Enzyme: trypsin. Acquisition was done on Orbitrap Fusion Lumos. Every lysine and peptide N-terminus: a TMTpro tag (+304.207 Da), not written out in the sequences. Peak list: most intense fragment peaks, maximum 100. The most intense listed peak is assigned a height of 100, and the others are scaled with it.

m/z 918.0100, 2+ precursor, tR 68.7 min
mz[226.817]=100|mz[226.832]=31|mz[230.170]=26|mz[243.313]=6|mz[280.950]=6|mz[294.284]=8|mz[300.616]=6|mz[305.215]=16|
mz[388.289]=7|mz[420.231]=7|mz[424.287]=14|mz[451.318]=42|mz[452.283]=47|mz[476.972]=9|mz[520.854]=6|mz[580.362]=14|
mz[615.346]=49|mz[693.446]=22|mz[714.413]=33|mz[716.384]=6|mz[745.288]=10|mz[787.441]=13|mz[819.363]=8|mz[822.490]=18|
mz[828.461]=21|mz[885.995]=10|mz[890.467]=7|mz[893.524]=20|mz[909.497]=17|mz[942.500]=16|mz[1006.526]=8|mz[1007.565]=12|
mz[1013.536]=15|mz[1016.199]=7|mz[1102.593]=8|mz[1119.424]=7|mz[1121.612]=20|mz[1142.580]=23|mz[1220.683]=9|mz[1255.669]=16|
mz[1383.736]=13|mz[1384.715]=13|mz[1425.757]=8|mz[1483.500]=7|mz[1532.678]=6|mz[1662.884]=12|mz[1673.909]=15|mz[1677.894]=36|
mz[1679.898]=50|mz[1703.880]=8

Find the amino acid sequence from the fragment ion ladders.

Precursor at m/z 918.0100 and 2+, hence neutral mass 1834.005 Da.

y series, reading in from the C-terminus, initial value water plus a proton (19.018):
y1 451.318: +432.300 = K(+304.21)
y2 580.362: +129.044 = E
y3 693.446: +113.084 = L/I
y4 822.490: +129.044 = E
y5 893.524: +71.034 = A
y6 1007.565: +114.041 = N
y7 1121.612: +114.047 = N
y8 1220.683: +99.071 = V
y9 1383.736: +163.053 = Y
Taking the last y ion from MH+ leaves 451.28 = F with the terminal +304.21

Reading the b ions from the N-terminus, with a proton (1.007) as the start:
b1 452.283: +451.276 = F with the terminal +304.21
b2 615.346: +163.063 = Y
b3 714.413: +99.067 = V
b4 828.461: +114.048 = N
b5 942.500: +114.039 = N
b6 1013.536: +71.036 = A
b7 1142.580: +129.044 = E
b8 1255.669: +113.089 = L/I
b9 1384.715: +129.046 = E
Delta (MH+ - H2O - last b): 432.29 = K(+304.21)

The assignment is FYVNNAELEK, and calculation gives its mass as 1834.012 Da. The mass differences alone cannot distinguish L from I.

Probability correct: 0.99
Assignments: y1 451.318, y2 580.362, y3 693.446, y4 822.490, y5 893.524, y6 1007.565, y7 1121.612, y8 1220.683, y9 1383.736, b1 452.283, b2 615.346, b3 714.413, b4 828.461, b5 942.500, b6 1013.536, b7 1142.580, b8 1255.669, b9 1384.715, a1 424.287, prec-17^2+ 909.497, tag ion 305.215